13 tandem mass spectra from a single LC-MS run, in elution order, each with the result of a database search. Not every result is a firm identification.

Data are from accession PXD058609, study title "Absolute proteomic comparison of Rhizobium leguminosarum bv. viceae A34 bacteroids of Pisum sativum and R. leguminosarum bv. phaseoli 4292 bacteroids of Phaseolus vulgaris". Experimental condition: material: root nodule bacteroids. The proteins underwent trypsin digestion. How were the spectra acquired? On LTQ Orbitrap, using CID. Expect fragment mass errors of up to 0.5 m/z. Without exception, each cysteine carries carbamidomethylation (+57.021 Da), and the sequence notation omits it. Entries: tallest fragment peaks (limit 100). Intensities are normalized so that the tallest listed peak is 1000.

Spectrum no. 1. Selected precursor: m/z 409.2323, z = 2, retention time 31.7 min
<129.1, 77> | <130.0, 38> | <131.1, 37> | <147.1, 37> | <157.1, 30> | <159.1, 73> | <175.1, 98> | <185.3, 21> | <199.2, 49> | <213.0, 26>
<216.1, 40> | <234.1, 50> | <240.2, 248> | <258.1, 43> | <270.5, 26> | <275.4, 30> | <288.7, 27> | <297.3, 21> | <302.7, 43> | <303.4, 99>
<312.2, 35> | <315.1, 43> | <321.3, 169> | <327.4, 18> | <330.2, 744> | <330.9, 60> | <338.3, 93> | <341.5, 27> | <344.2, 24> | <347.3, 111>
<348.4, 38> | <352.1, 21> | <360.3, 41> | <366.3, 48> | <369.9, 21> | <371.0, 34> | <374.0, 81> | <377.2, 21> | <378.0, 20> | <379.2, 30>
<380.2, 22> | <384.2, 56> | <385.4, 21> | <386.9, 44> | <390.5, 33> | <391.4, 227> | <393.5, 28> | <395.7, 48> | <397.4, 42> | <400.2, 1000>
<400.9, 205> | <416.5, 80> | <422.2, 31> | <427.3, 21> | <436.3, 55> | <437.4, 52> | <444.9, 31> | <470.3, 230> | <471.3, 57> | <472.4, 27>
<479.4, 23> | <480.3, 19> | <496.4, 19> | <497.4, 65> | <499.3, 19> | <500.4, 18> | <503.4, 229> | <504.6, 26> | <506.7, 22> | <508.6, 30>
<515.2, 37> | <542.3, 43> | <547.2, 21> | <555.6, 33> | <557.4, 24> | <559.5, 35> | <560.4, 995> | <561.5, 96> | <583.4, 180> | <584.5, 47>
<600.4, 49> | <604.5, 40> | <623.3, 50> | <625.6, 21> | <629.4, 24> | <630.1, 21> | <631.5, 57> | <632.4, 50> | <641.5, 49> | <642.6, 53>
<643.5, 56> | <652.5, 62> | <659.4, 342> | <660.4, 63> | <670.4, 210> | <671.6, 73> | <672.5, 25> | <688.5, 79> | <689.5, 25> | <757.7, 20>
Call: ASVGSIQR
Probability: 98%
Molecular formula: C33H60N12O12
Annotated peaks: 159.1 -> b2; 175.1 -> y1; 240.2 -> b3-H2O; 258.1 -> b3; 303.4 -> y2; 315.1 -> b4; 321.3 -> y6-H2O++; 330.2 -> y6++; 374.0 -> y7++; 400.2 -> parent-H2O++; 416.5 -> y3; 503.4 -> y4; 560.4 -> y5; 561.5 -> y5 13C; 643.5 -> b7; 659.4 -> y6; 660.4 -> y6 13C

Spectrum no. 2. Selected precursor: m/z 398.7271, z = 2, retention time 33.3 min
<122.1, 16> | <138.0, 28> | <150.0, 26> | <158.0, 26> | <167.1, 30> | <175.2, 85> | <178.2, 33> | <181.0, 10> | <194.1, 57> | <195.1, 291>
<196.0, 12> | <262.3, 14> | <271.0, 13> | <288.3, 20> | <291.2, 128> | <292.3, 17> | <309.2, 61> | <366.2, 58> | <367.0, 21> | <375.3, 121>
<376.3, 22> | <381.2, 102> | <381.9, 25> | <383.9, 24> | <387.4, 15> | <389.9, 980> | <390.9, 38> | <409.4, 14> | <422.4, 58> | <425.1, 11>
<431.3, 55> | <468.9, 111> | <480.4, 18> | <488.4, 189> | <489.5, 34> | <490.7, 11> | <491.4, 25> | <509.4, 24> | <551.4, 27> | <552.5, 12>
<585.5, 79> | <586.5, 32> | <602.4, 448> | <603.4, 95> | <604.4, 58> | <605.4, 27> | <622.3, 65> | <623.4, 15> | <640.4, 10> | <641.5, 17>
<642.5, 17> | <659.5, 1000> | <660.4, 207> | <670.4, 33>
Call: HGNLSLR
Probability: 95%
Molecular formula: C33H57N13O10
Annotated peaks: 158.0 -> y1-NH3; 167.1 -> a2; 175.2 -> y1; 195.1 -> b2; 288.3 -> y2; 291.2 -> b3-H2O; 309.2 -> b3; 375.3 -> y3; 376.3 -> y3 13C; 389.9 -> parent-H2O++; 488.4 -> y4; 489.5 -> y4 13C; 509.4 -> b5; 585.5 -> y5-NH3; 586.5 -> y5-NH3 13C; 602.4 -> y5; 603.4 -> y5 13C; 622.3 -> b6; 623.4 -> b6 13C; 659.5 -> y6; 660.4 -> y6 13C

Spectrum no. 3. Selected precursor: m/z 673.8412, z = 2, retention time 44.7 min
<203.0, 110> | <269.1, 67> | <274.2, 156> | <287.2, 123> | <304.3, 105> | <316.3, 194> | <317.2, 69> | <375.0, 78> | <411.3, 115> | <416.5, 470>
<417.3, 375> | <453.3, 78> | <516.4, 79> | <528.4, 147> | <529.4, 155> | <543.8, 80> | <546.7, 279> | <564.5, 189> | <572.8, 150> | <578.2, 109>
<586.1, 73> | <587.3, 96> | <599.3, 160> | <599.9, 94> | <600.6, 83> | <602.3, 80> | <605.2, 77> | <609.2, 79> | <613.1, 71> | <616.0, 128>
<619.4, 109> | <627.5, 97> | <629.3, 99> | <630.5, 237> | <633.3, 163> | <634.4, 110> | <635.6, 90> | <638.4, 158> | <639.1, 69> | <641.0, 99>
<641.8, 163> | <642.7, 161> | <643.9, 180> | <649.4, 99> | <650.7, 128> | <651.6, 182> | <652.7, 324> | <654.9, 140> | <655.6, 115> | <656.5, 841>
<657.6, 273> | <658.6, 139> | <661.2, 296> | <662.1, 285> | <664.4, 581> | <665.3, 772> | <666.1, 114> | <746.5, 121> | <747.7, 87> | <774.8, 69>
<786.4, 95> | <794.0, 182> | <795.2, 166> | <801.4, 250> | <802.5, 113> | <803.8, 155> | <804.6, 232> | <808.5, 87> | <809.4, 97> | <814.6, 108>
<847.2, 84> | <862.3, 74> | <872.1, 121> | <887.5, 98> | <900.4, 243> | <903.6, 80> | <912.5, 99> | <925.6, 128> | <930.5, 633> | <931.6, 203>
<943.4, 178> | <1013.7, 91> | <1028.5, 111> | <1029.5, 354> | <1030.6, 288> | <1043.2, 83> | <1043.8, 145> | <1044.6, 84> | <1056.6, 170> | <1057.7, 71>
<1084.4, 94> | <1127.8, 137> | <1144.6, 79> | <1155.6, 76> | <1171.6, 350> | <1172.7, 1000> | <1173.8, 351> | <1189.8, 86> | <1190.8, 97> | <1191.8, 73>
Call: no reliable match

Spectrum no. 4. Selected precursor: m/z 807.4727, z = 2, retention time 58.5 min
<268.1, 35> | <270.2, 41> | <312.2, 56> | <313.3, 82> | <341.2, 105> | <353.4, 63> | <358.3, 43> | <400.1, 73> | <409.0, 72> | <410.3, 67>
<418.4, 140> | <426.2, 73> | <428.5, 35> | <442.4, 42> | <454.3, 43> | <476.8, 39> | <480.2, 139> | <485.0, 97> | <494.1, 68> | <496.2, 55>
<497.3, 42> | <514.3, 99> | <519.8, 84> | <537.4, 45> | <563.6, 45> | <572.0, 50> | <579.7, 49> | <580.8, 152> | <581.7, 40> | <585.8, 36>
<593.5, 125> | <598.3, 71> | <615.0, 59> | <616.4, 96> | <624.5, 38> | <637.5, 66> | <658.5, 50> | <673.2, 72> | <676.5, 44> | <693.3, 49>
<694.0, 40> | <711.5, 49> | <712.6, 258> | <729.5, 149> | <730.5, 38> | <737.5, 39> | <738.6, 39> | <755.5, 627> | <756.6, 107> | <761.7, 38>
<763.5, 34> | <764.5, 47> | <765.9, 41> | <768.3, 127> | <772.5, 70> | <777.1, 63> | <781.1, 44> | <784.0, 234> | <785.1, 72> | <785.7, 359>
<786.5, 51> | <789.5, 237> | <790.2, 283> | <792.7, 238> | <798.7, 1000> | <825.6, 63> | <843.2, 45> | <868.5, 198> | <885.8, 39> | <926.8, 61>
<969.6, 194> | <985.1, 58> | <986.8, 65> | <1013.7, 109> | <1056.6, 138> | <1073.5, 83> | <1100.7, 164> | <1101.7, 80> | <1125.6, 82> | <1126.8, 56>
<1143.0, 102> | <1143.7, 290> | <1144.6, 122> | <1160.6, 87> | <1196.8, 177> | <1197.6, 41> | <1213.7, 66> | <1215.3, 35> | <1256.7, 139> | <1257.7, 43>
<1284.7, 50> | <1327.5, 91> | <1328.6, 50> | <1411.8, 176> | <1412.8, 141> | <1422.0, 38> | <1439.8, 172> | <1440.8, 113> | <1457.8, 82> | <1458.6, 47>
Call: GVIAISSTLPTRGSVR
Probability: 99%
Molecular formula: C69H124N22O22
Annotated peaks: 270.2 -> b3; 313.3 -> a4; 341.2 -> b4; 418.4 -> y4; 454.3 -> b5; 580.8 -> y11++; 658.5 -> y6-NH3; 711.5 -> b8-H2O; 729.5 -> b8; 730.5 -> b8 13C; 755.5 -> y7-NH3; 756.6 -> y7-NH3 13C; 772.5 -> y7; 798.7 -> parent-H2O++; 868.5 -> y8-NH3; 969.6 -> y9-NH3; 1056.6 -> y10-NH3; 1073.5 -> y10; 1143.7 -> y11-NH3; 1144.6 -> y11-NH3 13C; 1160.6 -> y11; 1196.8 -> b12; 1256.7 -> y12-NH3; 1257.7 -> y12-NH3 13C; 1422.0 -> b15-H2O; 1439.8 -> b15; 1440.8 -> b15 13C; 1457.8 -> y14

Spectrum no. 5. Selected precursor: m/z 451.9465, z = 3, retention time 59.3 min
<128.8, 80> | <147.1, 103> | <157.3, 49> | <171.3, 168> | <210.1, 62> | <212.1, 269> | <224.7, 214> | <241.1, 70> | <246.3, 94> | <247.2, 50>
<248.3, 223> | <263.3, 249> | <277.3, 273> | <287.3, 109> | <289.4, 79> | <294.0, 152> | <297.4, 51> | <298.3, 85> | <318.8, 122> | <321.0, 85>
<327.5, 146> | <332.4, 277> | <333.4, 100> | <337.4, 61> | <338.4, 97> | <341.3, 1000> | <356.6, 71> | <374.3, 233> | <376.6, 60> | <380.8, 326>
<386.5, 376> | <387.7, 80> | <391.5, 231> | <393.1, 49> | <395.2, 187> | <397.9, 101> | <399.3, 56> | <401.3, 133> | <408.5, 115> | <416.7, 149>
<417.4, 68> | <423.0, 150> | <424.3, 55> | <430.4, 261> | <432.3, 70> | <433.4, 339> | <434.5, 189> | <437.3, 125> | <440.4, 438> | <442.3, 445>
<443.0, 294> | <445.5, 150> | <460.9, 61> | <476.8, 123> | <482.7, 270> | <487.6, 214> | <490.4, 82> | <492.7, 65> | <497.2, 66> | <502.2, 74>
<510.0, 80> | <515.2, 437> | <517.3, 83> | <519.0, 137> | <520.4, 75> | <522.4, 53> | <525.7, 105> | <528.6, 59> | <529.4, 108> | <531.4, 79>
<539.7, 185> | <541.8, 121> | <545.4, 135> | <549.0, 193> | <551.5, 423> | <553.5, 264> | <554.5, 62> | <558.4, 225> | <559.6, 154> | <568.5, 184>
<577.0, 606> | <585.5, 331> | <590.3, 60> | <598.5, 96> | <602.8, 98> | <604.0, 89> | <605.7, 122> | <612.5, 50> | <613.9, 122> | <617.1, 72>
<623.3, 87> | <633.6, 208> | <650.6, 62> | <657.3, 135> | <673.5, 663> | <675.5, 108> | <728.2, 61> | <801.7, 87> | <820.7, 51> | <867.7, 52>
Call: ALRVLQNEGLIK
Probability: 65%
Annotated peaks: 147.1 -> y1; 157.3 -> a2; 171.3 -> b3++; 277.3 -> b5++; 337.4 -> y6++; 341.3 -> b3 or b6++; 401.3 -> y7++; 430.4 -> y4; 440.4 -> b4; 553.5 -> b5; 554.5 -> b5 13C; 585.5 -> y10++; 673.5 -> y6

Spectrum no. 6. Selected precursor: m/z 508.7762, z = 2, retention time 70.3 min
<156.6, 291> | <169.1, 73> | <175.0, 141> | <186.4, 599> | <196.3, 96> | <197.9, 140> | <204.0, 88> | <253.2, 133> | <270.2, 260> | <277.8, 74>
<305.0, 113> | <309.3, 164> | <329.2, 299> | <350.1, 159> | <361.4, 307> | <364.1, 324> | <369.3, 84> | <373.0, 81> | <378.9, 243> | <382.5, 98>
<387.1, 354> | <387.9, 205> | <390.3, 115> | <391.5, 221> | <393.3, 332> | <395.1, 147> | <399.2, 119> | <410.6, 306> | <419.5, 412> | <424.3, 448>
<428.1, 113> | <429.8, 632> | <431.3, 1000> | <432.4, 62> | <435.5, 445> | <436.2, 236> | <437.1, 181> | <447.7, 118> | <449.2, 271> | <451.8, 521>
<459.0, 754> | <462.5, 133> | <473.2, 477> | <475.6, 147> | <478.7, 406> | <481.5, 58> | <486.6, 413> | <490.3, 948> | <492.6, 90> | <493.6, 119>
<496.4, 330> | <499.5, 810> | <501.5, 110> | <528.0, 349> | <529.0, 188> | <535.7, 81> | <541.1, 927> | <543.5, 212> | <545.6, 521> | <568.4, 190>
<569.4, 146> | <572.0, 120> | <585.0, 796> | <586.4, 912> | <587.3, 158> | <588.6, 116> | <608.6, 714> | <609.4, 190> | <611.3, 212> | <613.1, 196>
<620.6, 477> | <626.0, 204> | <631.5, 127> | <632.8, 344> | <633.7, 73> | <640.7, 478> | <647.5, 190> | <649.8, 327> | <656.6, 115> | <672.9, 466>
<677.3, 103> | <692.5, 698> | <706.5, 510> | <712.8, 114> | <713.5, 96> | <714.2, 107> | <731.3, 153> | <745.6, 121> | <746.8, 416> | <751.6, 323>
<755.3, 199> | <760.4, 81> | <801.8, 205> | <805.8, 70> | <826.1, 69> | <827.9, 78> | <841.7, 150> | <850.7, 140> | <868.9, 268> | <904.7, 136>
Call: no confident match

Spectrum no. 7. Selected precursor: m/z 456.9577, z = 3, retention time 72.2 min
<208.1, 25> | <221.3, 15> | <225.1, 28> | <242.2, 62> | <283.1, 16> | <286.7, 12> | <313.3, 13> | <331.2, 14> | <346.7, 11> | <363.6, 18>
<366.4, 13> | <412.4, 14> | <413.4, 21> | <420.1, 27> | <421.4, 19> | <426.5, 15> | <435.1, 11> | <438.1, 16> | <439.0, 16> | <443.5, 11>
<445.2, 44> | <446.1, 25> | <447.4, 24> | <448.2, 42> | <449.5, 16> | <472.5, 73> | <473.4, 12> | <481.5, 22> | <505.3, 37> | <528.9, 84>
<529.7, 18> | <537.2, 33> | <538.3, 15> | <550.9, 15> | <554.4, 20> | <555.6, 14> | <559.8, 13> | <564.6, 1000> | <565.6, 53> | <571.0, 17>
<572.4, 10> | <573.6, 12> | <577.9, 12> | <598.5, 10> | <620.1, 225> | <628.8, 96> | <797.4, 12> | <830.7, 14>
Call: IQAIIEEIKALK
Probability: 90%
Molecular formula: C63H113N15O18
Annotated peaks: 225.1 -> b2-NH3; 472.5 -> y8++; 528.9 -> y9++; 554.4 -> y5-H2O; 564.6 -> y10++; 628.8 -> y11++

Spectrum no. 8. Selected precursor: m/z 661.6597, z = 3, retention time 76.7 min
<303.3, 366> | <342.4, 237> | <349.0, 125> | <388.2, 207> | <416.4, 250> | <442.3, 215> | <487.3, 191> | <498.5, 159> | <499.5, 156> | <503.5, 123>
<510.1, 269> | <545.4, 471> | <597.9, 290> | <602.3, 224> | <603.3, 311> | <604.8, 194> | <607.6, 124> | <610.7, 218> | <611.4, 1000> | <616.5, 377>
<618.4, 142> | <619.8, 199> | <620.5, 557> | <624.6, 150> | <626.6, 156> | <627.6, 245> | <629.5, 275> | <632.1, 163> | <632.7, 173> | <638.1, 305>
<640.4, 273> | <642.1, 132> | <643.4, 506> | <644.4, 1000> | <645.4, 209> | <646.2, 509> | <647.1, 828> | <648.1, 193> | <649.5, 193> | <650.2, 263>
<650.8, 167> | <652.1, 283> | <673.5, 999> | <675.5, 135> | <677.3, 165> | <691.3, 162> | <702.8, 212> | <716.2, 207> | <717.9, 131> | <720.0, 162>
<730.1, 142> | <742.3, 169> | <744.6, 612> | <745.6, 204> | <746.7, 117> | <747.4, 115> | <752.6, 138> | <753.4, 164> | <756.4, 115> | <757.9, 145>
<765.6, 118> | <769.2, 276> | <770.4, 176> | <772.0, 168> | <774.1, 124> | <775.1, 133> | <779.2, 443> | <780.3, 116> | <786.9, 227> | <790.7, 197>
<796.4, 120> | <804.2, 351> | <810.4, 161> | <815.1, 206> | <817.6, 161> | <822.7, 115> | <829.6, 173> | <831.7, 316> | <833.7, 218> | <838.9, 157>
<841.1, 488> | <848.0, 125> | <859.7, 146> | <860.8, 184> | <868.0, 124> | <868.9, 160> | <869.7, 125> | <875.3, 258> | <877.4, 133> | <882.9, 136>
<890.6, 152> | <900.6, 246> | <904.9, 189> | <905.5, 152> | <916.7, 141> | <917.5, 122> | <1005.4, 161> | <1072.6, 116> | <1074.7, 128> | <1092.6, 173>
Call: SSFANIAADGASFAGAELQR
Probability: 98%
Molecular formula: C85H131N25O30
Annotated peaks: 303.3 -> y2; 416.4 -> y3; 503.5 -> b11++; 545.4 -> y4; 611.4 -> y12++; 616.5 -> y5; 620.5 -> b6 or b13++; 647.1 -> y13++; 673.5 -> y6; 720.0 -> b16++; 744.6 -> y7; 745.6 -> y7 13C; 831.7 -> y17++; 841.1 -> b18++; 1092.6 -> b12

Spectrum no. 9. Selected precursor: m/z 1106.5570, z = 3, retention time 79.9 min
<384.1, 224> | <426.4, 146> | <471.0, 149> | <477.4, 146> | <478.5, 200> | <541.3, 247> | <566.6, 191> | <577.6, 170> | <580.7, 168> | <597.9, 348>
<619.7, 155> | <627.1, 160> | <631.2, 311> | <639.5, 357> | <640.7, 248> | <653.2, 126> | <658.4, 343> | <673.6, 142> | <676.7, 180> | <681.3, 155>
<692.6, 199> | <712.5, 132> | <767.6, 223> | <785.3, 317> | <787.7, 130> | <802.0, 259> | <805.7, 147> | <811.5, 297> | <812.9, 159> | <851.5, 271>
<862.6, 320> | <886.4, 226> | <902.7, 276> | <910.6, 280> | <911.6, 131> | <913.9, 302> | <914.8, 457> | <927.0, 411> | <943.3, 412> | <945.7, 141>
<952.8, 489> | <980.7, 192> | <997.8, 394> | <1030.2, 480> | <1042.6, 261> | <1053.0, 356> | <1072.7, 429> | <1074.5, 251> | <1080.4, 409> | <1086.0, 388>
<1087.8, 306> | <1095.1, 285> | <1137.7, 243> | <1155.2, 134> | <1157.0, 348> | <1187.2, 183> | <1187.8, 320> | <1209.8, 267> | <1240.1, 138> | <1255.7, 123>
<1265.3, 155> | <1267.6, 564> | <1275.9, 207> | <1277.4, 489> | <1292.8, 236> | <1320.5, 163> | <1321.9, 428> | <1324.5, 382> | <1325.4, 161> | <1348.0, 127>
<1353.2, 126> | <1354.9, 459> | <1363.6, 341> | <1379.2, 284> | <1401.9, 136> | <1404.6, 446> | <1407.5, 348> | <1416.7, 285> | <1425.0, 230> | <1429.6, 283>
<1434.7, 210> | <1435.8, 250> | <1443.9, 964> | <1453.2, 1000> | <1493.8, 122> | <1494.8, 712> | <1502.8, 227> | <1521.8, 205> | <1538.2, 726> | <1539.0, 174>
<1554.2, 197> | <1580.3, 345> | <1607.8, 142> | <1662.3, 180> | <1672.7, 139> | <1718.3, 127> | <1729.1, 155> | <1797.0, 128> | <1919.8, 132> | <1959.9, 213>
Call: NKAVGQTFVEAFAAGDCQVILTSVGDHGNVGR
Probability: 99%
Molecular formula: C142H225N43O47S
Annotated peaks: 639.5 -> y6; 681.3 -> b7-H2O; 712.5 -> y14++; 811.5 -> y8; 910.6 -> y9; 911.6 -> y9 13C; 913.9 -> y17++; 945.7 -> b9; 997.8 -> b19++; 1074.5 -> b10; 1187.2 -> y23++; 1292.8 -> b12; 1324.5 -> y13; 1325.4 -> y13 13C; 1363.6 -> b13; 1416.7 -> b14-H2O; 1425.0 -> y27++; 1434.7 -> b14; 1453.2 -> y28++; 1502.8 -> y29++; 1538.2 -> y30++

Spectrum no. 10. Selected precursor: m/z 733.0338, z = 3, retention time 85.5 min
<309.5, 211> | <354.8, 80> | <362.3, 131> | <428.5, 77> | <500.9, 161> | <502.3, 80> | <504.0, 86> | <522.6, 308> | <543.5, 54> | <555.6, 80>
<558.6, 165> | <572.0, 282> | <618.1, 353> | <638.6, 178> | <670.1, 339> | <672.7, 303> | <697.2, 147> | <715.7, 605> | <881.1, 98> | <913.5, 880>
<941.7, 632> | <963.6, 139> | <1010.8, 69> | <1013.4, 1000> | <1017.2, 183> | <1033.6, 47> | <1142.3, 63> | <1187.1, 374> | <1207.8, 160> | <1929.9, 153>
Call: no confident match

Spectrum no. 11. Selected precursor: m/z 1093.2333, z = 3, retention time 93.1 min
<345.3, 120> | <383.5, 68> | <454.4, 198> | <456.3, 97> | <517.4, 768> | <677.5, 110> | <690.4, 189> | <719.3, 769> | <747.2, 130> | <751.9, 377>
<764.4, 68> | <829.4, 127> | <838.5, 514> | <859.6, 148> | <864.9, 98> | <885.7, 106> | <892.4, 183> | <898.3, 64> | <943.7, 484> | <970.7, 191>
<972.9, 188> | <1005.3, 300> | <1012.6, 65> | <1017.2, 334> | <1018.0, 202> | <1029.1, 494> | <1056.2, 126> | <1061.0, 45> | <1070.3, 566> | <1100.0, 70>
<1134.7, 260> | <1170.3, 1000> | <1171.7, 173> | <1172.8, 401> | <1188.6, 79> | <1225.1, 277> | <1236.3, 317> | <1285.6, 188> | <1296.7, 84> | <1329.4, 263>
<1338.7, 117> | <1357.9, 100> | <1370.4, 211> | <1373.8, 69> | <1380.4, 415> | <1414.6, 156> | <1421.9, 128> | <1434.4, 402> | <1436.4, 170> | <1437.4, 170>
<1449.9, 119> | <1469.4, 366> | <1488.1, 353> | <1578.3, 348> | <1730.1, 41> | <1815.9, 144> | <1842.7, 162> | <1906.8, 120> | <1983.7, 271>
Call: no confident match

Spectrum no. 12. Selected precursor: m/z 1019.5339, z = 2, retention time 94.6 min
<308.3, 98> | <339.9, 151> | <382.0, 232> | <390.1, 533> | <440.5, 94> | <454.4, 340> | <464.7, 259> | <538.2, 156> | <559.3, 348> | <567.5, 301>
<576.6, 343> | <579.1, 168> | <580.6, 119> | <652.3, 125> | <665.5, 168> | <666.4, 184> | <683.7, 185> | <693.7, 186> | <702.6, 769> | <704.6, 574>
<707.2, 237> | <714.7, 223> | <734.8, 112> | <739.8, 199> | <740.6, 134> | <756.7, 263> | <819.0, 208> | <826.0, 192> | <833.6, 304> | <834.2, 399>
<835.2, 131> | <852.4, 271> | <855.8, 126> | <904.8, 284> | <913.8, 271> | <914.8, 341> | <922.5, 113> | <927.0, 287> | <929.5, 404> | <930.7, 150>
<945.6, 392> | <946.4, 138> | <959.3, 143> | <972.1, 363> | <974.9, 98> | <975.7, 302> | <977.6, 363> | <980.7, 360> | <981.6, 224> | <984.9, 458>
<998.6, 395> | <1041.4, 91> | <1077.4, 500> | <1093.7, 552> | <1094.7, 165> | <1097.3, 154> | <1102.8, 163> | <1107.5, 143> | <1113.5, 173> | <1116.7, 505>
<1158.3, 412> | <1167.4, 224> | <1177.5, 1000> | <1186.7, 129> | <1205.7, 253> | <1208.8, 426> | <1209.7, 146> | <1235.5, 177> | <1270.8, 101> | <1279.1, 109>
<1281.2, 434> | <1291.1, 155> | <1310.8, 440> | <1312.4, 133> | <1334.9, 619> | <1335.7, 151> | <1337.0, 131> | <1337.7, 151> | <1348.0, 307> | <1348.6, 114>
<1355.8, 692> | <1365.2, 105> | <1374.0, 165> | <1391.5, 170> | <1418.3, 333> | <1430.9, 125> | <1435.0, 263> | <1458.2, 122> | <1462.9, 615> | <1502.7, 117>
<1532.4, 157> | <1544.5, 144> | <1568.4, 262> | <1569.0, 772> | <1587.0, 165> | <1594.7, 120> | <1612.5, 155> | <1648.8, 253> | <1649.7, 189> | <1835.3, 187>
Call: LVTGVNVFDIFEGASVGEGK
Probability: 95%
Molecular formula: C92H144N22O30
Annotated peaks: 390.1 -> y4; 567.5 -> b6-NH3; 576.6 -> y6; 665.5 -> b7-H2O; 666.4 -> b7-NH3; 683.7 -> b7; 704.6 -> y8; 833.6 -> y9; 913.8 -> y18++; 945.6 -> b9; 980.7 -> y10; 981.6 -> y10 13C; 1093.7 -> y11; 1094.7 -> y11 13C; 1205.7 -> b11; 1208.8 -> y12; 1209.7 -> y12 13C; 1334.9 -> b12; 1337.7 -> y13-H2O; 1355.8 -> y13; 1374.0 -> b13-H2O; 1462.9 -> b14; 1569.0 -> y15; 1648.8 -> b16; 1649.7 -> b16 13C; 1835.3 -> b18

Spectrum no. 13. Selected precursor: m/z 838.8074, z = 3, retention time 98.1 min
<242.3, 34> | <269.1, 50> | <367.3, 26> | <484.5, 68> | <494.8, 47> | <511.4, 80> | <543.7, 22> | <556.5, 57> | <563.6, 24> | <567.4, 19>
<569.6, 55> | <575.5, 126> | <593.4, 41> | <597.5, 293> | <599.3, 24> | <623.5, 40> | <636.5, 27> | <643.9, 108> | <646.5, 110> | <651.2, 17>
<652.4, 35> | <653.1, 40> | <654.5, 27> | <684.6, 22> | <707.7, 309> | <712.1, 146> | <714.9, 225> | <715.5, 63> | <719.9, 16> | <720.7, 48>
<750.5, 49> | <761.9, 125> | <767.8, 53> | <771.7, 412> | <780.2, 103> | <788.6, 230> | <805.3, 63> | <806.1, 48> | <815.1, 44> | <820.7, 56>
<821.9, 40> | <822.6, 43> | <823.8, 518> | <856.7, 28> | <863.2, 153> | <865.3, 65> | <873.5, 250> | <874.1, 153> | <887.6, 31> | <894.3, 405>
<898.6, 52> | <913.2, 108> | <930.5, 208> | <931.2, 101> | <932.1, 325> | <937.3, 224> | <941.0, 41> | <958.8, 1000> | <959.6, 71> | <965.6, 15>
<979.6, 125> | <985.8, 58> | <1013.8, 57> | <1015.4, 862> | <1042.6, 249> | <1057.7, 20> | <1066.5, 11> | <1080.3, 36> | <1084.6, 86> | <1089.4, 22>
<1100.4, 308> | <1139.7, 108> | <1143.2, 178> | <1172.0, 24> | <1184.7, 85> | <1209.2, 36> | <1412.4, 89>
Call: unknown